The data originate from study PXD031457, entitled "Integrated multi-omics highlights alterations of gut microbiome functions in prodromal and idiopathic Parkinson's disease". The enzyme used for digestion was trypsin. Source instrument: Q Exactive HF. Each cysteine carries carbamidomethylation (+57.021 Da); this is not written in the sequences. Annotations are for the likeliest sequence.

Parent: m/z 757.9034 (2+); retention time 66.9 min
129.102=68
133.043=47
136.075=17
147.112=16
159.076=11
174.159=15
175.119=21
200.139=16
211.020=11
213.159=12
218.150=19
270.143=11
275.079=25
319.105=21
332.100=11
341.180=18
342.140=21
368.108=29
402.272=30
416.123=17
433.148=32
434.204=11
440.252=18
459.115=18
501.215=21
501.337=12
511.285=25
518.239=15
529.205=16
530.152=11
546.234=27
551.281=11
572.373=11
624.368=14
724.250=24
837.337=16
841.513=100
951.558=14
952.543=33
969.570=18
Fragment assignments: 147.112 [y1]; 218.150 [y2]; 402.272 [y4]; 501.337 [y5]; 572.373 [y6]; 841.513 [y9]; 969.570 [y10]; 159.076 [b2]; 319.105 [b3]; 433.148 [b4]; 546.234 [b5]; 129.102 [y1-H2O]; 200.139 [y2-H2O]; 951.558 [y10-H2O]; 952.543 [y10-NH3]; 416.123 [b4-NH3]; 529.205 [b5-NH3]; 518.239 [a5]; 270.143 [PAT internal]; 275.079 [CN internal]; 332.100 [GCN internal]; 341.180 [PATA internal]; 440.252 [PATAV internal]; 511.285 [PATAVA internal]; 133.043 [imm(C(cam))]
Best match: TGCNIQPATAVALAK
Probability correct: 99%
Chemical formula: C64H111N19O21S
Theoretical neutral mass: 1513.7923 Da
Mass error: -0.0 ppm
Share of listed intensity explained: 72%
Backbone bonds with an ion: 10 of 14
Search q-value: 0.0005
Neutral mass: 1513.792 Da